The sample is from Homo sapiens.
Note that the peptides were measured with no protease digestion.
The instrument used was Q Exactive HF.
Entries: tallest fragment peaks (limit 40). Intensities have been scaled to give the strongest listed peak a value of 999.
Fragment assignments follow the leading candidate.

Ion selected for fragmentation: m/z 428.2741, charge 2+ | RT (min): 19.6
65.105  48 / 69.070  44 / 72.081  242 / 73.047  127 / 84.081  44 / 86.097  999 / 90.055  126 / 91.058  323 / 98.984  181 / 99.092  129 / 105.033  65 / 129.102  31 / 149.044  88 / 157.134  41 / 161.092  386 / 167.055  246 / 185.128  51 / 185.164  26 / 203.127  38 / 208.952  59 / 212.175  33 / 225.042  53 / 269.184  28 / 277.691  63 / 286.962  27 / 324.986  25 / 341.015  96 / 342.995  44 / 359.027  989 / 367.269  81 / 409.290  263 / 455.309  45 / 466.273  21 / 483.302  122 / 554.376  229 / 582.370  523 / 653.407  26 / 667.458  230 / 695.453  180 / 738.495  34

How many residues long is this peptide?
Number of residues: 9.

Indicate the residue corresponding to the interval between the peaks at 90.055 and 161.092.
A difference of 71.037 is observed; it matches alanine (A), residue mass 71.037.

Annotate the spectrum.
90.055 (y1 +A), 161.092 (y2 +A), 483.302 (b5), 582.370 (b6 +V), 695.453 (b7 +I), 466.273 (b5-NH3), 455.309 (a5), 554.376 (a6), 667.458 (a7), 157.134 (IA-CO internal), 185.128 (IA internal), 72.081 (Imm-V), 86.097 (Imm-L/I)

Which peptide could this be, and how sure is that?
1. GRIGVVIAA: firm, 99%

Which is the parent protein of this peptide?
Tensin-1 (TNS1, Q9HBL0), residues 243 to 251.